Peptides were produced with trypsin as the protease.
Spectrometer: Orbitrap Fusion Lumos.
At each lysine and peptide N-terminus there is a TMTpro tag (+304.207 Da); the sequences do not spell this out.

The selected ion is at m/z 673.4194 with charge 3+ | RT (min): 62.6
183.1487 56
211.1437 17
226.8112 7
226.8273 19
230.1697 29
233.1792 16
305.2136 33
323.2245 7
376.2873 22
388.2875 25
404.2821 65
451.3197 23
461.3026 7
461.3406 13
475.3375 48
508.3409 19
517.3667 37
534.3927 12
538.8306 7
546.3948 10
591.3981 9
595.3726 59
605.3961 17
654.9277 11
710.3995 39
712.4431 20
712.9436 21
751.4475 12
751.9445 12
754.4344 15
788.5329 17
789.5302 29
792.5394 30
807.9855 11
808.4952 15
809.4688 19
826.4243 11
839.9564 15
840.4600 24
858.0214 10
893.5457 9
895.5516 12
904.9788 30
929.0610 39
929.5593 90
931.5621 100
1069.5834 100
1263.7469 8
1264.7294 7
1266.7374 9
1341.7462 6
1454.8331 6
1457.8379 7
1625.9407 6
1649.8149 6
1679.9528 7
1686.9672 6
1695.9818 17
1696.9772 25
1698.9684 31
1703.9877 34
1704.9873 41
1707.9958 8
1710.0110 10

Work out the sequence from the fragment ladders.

Since the precursor at m/z 673.4194 has charge 3+, its neutral mass is 2017.236 Da.

y ladder from the C-terminus, baseline water + proton = 19.018:
y1 451.3197: +432.3019 = K(+304.21)
y2 508.3409: +57.0212 = G
y3 595.3726: +87.0317 = S
y4 710.3995: +115.0269 = D
y5 809.4688: +99.0693 = V
y7 1069.5834: +260.1146 = perhaps L/I + M(+15.99), or P + Y (order unknown)
The whole peptide (MH+) lies 948.66 above the last y ion, matching unidentified residues

Series: b; read from: N-terminus; start: a proton (1.007):
b1 404.2821: +403.2748 = V with the terminal +304.21
b2 517.3667: +113.0846 = L/I

Between the cleavages of b 517.3667 and y 1069.5834, by the precursor mass: 432.30 = K(+304.21)

Result: VLK<gap 260.1146>VDSGK, incomplete where a mass is shown. I and L are not distinguished.

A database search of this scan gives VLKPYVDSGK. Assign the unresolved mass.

- PY: calculated 260.116, observed 260.1146
The peptide's calculated mass is 2017.239 Da.

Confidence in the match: confident, 99%
Interpreted peaks: 305.2136: whole tag; 376.2873: a1; 404.2821: b1; 451.3197: y1; 475.3375: b3++; 508.3409: y2; 517.3667: b2; 595.3726: y3; 605.3961: b5++; 654.9277: b6++; 710.3995: y4; 712.4431: b7++; 712.9436: b7++ iso1; 751.4475: y8++; 751.9445: y8++ iso1; 807.9855: y9++; 809.4688: y5; 1069.5834: y7